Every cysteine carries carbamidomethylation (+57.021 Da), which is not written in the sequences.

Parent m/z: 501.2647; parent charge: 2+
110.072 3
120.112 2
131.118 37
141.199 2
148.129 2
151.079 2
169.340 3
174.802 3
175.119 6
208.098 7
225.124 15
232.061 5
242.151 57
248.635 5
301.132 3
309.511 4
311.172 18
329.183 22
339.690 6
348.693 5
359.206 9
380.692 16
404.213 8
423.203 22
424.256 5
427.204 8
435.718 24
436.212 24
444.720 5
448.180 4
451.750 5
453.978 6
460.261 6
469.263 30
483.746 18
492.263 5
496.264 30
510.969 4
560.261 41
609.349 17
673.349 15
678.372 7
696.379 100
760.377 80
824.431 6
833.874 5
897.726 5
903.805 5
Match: LQSIHTM(+15.99)R, high, 99%
Calculated monoisotopic mass: 1000.5124 Da
Error: +2.4 ppm
Cleavages seen: 6 of 7
Precursor neutral mass: 1000.515 Da
Ions assigned: H immonium at 110.072, y1 at 175.119, b2-NH3 at 225.124, b2 at 242.151, b3-H2O at 311.172, b3 at 329.183, y6-CH4SO^2 at 348.693, y3-CH4SO at 359.206, y6^2 at 380.692, y3 at 423.203, b4-H2O at 424.256, y7-H2O^2 at 435.718, y7-NH3^2 at 436.212, y7^2 at 444.720, precursor-CH4SO^2 at 469.263, precursor-H2O^2 at 492.263, y4-CH4SO at 496.264, y4 at 560.261, y5-CH4SO at 609.349, y5 at 673.349, y6-CH4SO at 696.379, y6 at 760.377

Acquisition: The sample was sourced from Homo sapiens. Enzymatic digestion was performed using trypsin. Peptides were fragmented with HCD.